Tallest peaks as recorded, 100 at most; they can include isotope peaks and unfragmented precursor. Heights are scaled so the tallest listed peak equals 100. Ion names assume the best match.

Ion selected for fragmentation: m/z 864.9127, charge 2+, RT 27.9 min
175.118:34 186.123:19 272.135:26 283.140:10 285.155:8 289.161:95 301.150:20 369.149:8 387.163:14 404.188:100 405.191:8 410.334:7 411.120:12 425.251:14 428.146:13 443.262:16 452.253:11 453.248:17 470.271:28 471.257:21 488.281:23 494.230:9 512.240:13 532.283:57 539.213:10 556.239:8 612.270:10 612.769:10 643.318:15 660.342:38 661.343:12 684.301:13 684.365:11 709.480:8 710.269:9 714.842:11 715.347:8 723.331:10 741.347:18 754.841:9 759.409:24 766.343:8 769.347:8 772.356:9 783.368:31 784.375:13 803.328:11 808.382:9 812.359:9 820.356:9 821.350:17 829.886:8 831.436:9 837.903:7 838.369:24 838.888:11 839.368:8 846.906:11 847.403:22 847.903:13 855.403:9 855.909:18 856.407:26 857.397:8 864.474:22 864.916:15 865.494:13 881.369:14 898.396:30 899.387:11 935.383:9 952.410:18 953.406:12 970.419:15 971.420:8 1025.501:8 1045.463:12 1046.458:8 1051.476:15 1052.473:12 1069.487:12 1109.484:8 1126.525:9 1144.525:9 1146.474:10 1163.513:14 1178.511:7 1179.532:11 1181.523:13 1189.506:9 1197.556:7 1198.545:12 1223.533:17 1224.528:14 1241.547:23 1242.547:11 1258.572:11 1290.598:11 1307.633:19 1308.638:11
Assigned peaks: y1 = 175.118, y2 = 289.161, y3 = 404.188, y4 = 532.283, y5 = 660.342, y6 = 759.409, y7 = 898.396, y8 = 1045.463, y9 = 1144.525, y10 = 1258.572, y12++ = 714.842, y13++ = 772.356, b2 = 186.123, b3 = 301.150, b5 = 471.257, b7 = 684.365, b8 = 831.436, b9 = 970.419, b10 = 1069.487, b11 = 1197.556, y2-NH3 = 272.135, y3-NH3 = 387.163, y5-NH3 = 643.318, y7-NH3 = 881.369, y9-H2O = 1126.525, y10-NH3 = 1241.547, b3-H2O = 283.140, b5-H2O = 453.248, b9-H2O = 952.410, b10-H2O = 1051.476, b11-H2O = 1179.532, b12-H2O = 1307.633, b14-NH3++ = 769.347, a5 = 443.262, precursor-H2O++ = 855.909, precursor-NH3++ = 856.407, precursor++ = 864.916, internal-GIN = 285.155, y3 isotope = 405.191, y5 isotope = 661.343, y12++ isotope = 715.347, b9-H2O isotope = 953.406, b9 isotope = 971.420, y8 isotope = 1046.458, b10-H2O isotope = 1052.473, y10-NH3 isotope = 1242.547, b12-H2O isotope = 1308.638
Candidates, best first:
1. GKDGINVFDVQKDNR + an aluminium ion in place of three protons (+23.958 Da) (site open) (confidence 90%)
From protein: Porin (Fjoh_1779, A5FJ03)
Precursor neutral mass: 1727.811 Da

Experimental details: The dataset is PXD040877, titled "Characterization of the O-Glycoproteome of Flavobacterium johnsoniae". The sample analysed here came from Flavobacterium johnsoniae UW101. The sample: strain: UW101; extract: SDS-PAGE gel bands, trypsin digest. Digestion enzyme: trypsin. Instrument | Orbitrap Fusion Lumos.